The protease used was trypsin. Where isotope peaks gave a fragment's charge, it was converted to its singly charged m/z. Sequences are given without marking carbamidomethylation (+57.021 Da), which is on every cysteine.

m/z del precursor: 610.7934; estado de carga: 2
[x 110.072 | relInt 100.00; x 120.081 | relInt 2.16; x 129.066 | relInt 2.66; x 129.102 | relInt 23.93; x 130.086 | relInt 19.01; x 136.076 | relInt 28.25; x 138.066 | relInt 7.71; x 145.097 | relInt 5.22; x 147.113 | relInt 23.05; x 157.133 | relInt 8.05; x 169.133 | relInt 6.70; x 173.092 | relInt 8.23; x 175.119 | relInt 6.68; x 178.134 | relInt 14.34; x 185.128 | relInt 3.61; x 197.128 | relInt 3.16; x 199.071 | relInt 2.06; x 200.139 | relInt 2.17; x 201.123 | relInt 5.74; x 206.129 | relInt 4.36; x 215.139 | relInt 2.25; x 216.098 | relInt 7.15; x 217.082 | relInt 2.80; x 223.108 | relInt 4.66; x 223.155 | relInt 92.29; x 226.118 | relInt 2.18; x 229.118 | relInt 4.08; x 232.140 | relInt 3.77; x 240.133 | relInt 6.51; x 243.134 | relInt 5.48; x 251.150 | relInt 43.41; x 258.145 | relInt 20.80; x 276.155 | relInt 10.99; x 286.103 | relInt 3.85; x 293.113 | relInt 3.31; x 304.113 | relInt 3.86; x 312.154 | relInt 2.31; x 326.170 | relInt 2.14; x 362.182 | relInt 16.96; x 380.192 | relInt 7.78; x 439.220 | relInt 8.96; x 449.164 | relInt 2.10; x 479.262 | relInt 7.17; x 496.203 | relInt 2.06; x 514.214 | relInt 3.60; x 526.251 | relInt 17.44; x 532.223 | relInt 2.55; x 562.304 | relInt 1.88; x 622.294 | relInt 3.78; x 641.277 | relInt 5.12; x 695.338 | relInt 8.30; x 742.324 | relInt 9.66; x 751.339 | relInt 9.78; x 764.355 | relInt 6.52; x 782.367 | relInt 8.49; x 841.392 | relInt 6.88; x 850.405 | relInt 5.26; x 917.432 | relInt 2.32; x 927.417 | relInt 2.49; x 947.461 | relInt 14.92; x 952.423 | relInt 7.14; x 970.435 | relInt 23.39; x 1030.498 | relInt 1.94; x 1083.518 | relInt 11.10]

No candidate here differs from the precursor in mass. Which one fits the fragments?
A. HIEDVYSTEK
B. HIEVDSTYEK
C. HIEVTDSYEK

Selected: C, HIEVTDSYEK. The b and y ions that match come to 7 for A, 11 for B and 14 for C.

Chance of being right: 0.99
What each peak is:
m/z 110.072: immonium H
m/z 129.102: y1-H2O
m/z 130.086: y1-NH3
m/z 136.076: immonium Y
m/z 147.113: y1
m/z 199.071: int(TD-H2O)
m/z 201.123: int(VT)
m/z 215.139: int(IE-CO)
m/z 217.082: int(TD)
m/z 223.155: a2
m/z 229.118: int(EV)
m/z 243.134: int(IE)
m/z 251.150: b2
m/z 258.145: y2-H2O
m/z 276.155: y2
m/z 286.103: int(TDS-H2O)
m/z 293.113: int(YE)
m/z 304.113: int(TDS)
m/z 362.182: b3-H2O
m/z 380.192: b3
m/z 439.220: y3
m/z 479.262: b4
m/z 526.251: y4
m/z 641.277: y5
m/z 695.338: b6
m/z 742.324: y6
m/z 764.355: b7-H2O
m/z 782.367: b7
m/z 841.392: y7
m/z 927.417: b8-H2O
m/z 952.423: y8-H2O
m/z 970.435: y8
m/z 1083.518: y9